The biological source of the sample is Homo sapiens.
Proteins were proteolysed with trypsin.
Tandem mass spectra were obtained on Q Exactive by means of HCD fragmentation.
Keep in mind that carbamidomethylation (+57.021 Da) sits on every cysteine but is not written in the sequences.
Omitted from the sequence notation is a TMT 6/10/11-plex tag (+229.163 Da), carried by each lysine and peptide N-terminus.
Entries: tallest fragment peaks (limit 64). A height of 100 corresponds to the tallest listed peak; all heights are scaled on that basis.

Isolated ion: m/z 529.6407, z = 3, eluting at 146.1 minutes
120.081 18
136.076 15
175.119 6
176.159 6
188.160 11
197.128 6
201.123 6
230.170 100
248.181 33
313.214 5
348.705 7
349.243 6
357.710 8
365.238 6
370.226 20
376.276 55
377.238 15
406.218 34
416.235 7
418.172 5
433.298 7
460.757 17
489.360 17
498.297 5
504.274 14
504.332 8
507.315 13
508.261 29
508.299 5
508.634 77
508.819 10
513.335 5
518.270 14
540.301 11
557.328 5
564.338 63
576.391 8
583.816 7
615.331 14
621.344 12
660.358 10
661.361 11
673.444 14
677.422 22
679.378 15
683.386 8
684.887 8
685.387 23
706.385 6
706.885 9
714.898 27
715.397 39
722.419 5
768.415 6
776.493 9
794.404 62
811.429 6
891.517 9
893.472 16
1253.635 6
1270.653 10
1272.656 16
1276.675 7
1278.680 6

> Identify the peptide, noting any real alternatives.
FYRDVLGMK (prob. 0.99)

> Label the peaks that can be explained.
376.276 is y1, 507.315 is y2, 564.338 is y3, 677.422 is y4, 776.493 is y5, 891.517 is y6, 377.238 is b1, 540.301 is b2, 348.705 is b3^2+, 811.429 is b4, 406.218 is b4^2+, 679.378 is b3-NH3, 794.404 is b4-NH3, 893.472 is b5-NH3, 349.243 is a1, 120.081 is immonium F, 136.076 is immonium Y, 230.170 is cleaved tag

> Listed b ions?
b1, b2, b3 and b4.

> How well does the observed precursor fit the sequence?
By calculation the m/z is 529.6425, which means an error of -3.4 ppm.

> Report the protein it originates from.
Glyoxalase domain-containing protein 4 (GLOD4, Q9HC38), residues 22 to 30.

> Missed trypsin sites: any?
After R3; 1 in total.